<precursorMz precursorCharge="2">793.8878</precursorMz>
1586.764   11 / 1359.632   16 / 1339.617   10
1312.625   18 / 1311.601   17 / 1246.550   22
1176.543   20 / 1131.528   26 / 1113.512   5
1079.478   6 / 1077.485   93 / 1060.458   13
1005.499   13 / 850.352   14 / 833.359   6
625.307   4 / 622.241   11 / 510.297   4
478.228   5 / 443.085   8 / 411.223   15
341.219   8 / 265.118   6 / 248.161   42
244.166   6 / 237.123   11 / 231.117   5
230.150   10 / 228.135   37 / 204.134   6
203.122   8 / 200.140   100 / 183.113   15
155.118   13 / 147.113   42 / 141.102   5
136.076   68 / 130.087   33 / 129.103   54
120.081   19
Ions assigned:
mz,ion
147.113,y(1) +K
248.161,y(2) +T
411.223,y(3) +Y
510.297,y(4) +V
625.307,y(5) +D
833.359,y(7) +GE[+21.9819]
1131.528,y(10) +GLQ
1246.550,y(11) +D
1359.632,y(12) +L
228.135,b(2) +NL
341.219,b(3) +L
1077.485,b(10)
1176.543,b(11) +V
1339.617,b(12) +Y
129.103,y(1)-H2O
130.087,y(1)-NH3
230.150,y(2)-H2O
1113.512,y(10)-H2O
1060.458,b(10)-NH3
200.140,a(2)
1586.764,prec
237.123,internal YT-CO
265.118,internal YT
136.076,imm Y
Possible sequences: {"NLLDGLQGEDVYTK with a sodium ion in place of a proton (+21.982 Da); the site is not settled": 0.90}
Neutral mass: 1585.761 Da

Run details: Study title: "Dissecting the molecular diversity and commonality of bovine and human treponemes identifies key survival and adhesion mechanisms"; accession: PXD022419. Sample details: material: cell pellet. Protein digestion was performed with trypsin. Note that the instrument was Q Exactive.